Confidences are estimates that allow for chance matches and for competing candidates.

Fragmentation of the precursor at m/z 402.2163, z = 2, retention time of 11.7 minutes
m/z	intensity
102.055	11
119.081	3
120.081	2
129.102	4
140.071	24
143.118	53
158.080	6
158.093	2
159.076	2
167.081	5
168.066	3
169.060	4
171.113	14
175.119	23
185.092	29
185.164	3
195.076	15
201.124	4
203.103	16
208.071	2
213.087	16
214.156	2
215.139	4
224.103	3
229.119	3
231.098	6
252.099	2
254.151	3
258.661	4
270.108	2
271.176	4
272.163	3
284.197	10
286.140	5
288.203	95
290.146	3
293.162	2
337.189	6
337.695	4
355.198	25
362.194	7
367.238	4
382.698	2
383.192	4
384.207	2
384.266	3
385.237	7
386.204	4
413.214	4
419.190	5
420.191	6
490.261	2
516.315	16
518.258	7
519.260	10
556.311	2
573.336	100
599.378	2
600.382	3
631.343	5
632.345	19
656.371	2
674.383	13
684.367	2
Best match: ETGIDLR
Probability: 98%
Next best: none found
Matched intensity: 62% | Bond coverage: 5 of 6 | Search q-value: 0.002 | Measured neutral mass: 802.418 Da
Explained peaks:
a1 102.06
int(GI-CO) 143.12
y1-NH3 158.09
int(TG) 159.08
int(GI) 171.11
y1 175.12
int(ID-CO) 201.12
a2 203.10
b2-H2O 213.09
int(ID) 229.12
b2 231.10
int(TGI-H2O) 254.15
y4++ 258.66
b3-H2O 270.11
y2-NH3 271.18
int(TGI) 272.16
int(GID) 286.14
y2 288.20
y6++ 337.70
b4-H2O 383.19
y3-NH3 386.20
y4 516.32
y5-NH3 556.31
y5 573.34
y6-H2O 656.37
y6 674.38

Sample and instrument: Sample conditions: organism: Desulfofundulus kuznetsovii; strain: TPOSR; material: cells; genotype: wild type; treatment: electron donor: lactate (control); dose: 20 mM; time: mid-exponential phase; setting: 55 °C. The digesting enzyme was trypsin. MS instrument: Orbitrap Exploris 480 | fragmentation: HCD.